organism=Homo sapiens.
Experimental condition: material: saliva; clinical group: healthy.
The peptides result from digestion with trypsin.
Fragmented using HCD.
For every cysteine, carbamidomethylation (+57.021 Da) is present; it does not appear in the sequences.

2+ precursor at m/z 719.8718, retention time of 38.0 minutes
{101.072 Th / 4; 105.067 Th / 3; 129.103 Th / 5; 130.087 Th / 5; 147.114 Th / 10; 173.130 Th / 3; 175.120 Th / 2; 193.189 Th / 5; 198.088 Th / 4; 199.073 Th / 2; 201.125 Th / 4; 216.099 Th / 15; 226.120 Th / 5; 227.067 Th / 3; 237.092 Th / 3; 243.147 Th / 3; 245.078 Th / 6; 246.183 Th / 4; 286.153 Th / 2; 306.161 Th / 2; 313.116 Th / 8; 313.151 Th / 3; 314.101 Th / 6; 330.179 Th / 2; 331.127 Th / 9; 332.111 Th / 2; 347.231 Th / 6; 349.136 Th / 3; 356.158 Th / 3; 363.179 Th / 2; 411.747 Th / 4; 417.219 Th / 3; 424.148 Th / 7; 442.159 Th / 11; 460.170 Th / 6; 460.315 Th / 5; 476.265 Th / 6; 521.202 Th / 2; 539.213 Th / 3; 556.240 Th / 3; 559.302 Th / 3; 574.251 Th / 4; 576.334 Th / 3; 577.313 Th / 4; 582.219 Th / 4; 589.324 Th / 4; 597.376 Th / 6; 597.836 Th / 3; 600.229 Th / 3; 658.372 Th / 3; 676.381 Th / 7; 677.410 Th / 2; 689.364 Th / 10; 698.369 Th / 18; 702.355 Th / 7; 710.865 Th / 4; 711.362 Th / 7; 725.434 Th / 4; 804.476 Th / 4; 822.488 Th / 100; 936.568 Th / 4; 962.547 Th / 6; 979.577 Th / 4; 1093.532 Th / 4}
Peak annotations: 822.488 y8; 216.099 int SQ; 442.159 b4-H2O; 147.114 y1; 331.127 int DSQ; 313.116 int DSQ-H2O; 711.362 parent-NH3^2; 460.170 b4; 476.265 int PGAHL; 245.078 b2; 597.376 y5; 347.231 y3; 962.547 y9-NH3; 314.101 b3-H2O; 226.120 int PGA; 129.103 y1-H2O; 130.087 y1-NH3; 460.315 y4; 804.476 y8-H2O; 411.747 y8^2; 725.434 y7; 201.125 int TV; 577.313 int PGAHLT; 246.183 y2; 589.324 y11-NH3^2; 198.088 int SQ-H2O; 101.072 imm Q; 710.865 parent-H2O^2; 979.577 y9; 597.836 y11^2; 600.229 b5-NH3; 227.067 b2-H2O; 173.130 int TV-CO; 332.111 b3; 286.153 int QR(cit); 363.179 int PGAH
Proposed peptide: EDSQR(cit)PGAHLTVK, probability 99%
Modified residues: citrullination on R5
Theoretical neutral mass: 1437.7212 Da
Observed mass: 1437.729 Da
Order not fixed by the main ion series: E1-D2, G7-A8